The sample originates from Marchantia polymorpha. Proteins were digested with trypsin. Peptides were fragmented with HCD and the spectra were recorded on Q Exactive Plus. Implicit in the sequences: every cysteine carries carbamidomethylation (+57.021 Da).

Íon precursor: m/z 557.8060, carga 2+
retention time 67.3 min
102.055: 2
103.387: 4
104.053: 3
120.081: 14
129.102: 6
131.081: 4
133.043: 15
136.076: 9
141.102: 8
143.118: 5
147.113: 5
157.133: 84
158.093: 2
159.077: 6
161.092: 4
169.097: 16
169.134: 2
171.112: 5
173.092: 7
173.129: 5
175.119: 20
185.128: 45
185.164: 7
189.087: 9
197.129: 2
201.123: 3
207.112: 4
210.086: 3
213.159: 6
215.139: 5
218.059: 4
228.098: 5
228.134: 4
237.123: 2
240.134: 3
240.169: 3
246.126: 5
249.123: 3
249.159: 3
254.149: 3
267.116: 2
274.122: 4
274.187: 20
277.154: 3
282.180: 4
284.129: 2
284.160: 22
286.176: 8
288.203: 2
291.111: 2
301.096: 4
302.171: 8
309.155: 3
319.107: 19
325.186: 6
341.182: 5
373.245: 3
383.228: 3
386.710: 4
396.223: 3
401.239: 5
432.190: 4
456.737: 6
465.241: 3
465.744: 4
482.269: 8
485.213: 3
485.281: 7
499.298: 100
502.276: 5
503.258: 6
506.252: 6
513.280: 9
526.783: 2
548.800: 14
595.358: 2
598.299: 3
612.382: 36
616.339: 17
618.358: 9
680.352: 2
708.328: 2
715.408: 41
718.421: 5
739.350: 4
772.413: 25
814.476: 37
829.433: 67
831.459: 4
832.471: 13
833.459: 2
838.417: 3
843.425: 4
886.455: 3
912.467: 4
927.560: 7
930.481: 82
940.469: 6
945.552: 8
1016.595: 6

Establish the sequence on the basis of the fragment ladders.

A precursor at m/z 557.8060 with charge 2+ means a neutral mass of 1113.597 Da.

The y series goes from the C-terminus, and its starting value is water plus a proton (19.018):
y1 175.119: +156.101 = R
y2 288.203: +113.084 = L/I
y4 499.298: +211.095 = maybe N + P; order not shown
y5 612.382: +113.084 = L/I
y6 772.413: +160.031 = C(+57.02)
y7 829.433: +57.020 = G
y8 930.481: +101.048 = T
How far from the last y ion to MH+? 184.12 = maybe A + L/I; order not shown

Starting from a proton (1.007), the b series reads from the N-terminus:
b2 185.128: +184.121 = maybe A + L/I; order not shown
b3 286.176: +101.048 = T

Together the steps give <gap 184.121>TGCL<gap 211.095>LR, with each open stretch written as its mass. I and L are not distinguished.

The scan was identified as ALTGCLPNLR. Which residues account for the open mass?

The gap of 184.121 is AL, calculated 184.121.
The gap of 211.095 is PN, calculated 211.096.
Whole peptide: calculated 1113.596 Da, measured 1113.597.

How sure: 99%
Marked peaks: 175.119 = y1, 288.203 = y2, 499.298 = y4, 612.382 = y5, 772.413 = y6, 386.710 = y6(2+), 829.433 = y7, 930.481 = y8, 465.744 = y8(2+), 185.128 = b2, 286.176 = b3, 158.093 = y1-NH3, 482.269 = y4-NH3, 595.358 = y5-NH3, 912.467 = y8-H2O, 456.737 = y8-H2O(2+), 513.280 = y9-H2O(2+), 325.186 = b4-H2O, 485.213 = b5-H2O, 598.299 = b6-H2O, 157.133 = a2, 548.800 = precursor-H2O(2+), 131.081 = int TG-CO, 159.077 = int TG, 197.129 = int LT-H2O, 215.139 = int LT, 218.059 = int GC, 228.134 = int NL, 246.126 = int CL-CO, 274.122 = int CL, 301.096 = int TGC-H2O, 319.107 = int TGC, 432.190 = int LTGC, 133.043 = imm C(cam)
Apparently also in the isolation window: TSIVVLNDVR, 2+, precursor 558.32. Ions: 189.087 = b2, 274.187 = y2, 302.171 = b3, 401.239 = b4, 503.258 = y4, 616.339 = y5, 715.408 = y6, 814.476 = y7, 927.560 = y8